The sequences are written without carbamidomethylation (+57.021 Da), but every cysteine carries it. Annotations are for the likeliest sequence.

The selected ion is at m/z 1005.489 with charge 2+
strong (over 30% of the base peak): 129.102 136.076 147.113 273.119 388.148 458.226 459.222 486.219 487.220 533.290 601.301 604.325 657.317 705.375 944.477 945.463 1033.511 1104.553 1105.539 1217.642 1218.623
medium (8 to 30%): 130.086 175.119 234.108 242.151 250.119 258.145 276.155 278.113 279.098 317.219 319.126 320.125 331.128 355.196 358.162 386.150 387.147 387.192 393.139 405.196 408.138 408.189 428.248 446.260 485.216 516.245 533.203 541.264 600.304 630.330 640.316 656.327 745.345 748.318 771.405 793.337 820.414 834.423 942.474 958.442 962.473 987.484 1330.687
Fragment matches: y1+ +K 147.113, y2+ +E 276.155, y3+ +E 405.196, y4+ +K 533.290, y5+ +A 604.325, y6+ +T 705.375, y7+ +E 834.423, y8+ +Q 962.473, y9+ +A 1033.511, y10+ +A 1104.553, y11+ +L 1217.642, b3+ +ASN 273.119, b7+ 793.337, y1-H2O+ 129.102, y1-NH3+ 130.086, y2-H2O+ 258.145, y3-H2O+ 387.192, y8-H2O+ 944.477, y8-NH3+ 945.463, b5-H2O+ 533.203, int. DEL 358.162, int. NYD 393.139, int. YDE 408.138, int. AKEE 458.226, imm(Y) 136.076
Best match: ASNYDELLAAQETAKEEK 0.99
Modifications: none
Formula: C85H136N22O34
Intensity explained: 48%
Bond coverage: 12 of 17
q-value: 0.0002
Protein: Probable endonuclease LCL3 (NCU02134, Q7SE42)
Residues: 430-447
Organism: Neurospora crassa
Residues the ladder does not order: A1-N3, Y4-L7

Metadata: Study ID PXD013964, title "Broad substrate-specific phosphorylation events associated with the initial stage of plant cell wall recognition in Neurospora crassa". Sample source (organism): Neurospora crassa. The sample: strain: FGSC 2489; genotype: wild type; medium: Vogel's salts, pre-grown on 2% sucrose; treatment: glucomannodextrins; dose: 2 mM; time: 2 minute. Proteolytic enzyme: trypsin. Analysis was carried out on Q Exactive.